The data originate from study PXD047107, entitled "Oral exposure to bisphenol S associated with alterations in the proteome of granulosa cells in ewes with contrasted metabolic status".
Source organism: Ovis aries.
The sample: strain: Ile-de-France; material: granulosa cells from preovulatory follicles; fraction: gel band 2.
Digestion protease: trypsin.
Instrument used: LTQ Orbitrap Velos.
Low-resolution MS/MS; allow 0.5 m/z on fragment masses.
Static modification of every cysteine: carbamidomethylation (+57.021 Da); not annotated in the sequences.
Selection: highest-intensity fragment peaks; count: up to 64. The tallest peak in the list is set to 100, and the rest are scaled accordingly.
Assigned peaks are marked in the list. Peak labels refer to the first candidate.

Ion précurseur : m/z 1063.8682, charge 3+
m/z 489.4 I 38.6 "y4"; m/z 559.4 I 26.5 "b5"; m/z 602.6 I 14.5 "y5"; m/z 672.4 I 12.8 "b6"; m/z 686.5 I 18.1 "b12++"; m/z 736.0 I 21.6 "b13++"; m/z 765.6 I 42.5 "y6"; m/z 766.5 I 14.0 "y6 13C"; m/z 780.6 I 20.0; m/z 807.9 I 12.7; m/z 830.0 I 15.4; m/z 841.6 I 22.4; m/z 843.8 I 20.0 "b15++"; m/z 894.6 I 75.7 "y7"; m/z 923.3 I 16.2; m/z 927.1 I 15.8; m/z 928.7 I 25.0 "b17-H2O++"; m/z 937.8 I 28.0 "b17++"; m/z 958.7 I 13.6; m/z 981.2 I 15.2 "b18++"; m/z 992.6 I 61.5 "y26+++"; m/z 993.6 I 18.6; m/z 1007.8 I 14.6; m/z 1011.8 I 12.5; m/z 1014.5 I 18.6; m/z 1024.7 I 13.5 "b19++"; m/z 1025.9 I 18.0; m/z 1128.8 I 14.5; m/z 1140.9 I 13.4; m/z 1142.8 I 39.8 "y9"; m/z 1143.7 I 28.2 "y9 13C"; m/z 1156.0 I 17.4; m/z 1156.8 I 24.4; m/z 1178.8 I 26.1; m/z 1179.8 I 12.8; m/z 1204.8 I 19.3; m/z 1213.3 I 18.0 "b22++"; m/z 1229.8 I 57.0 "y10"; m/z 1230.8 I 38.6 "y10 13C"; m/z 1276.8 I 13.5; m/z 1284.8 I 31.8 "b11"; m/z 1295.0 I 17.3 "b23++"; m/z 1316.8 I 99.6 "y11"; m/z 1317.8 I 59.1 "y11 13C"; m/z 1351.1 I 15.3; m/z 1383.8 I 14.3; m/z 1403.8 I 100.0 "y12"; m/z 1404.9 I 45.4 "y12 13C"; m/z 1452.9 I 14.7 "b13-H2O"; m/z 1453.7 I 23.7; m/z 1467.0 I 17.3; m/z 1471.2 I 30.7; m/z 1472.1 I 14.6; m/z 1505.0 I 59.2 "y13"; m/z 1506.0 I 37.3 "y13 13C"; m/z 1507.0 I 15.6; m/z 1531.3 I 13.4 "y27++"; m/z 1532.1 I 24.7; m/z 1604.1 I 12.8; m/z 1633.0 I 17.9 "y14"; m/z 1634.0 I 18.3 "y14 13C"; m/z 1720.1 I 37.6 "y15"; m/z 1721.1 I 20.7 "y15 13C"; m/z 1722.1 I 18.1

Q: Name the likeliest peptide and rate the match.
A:
  KSVEDLRNNVESVSQTSSSTFEYITQLK, 0.99

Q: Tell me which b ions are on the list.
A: b5, b6, b11, b12, b13, b15, b17, b18, b19, b22 and b23.

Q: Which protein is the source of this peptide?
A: Fibrinogen beta chain (JEQ12_007054, A0A836CUX2), residues 128 to 155; number of other genes with the same peptide: 1.

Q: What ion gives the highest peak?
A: At m/z 1403.8 the ion is y12, which denotes the last 12 residues (SSSTFEYITQLK), charge 1+.

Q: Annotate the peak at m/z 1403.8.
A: m/z 1403.8 is identified as y12, representing the last 12 residues (SSSTFEYITQLK), charge 1+.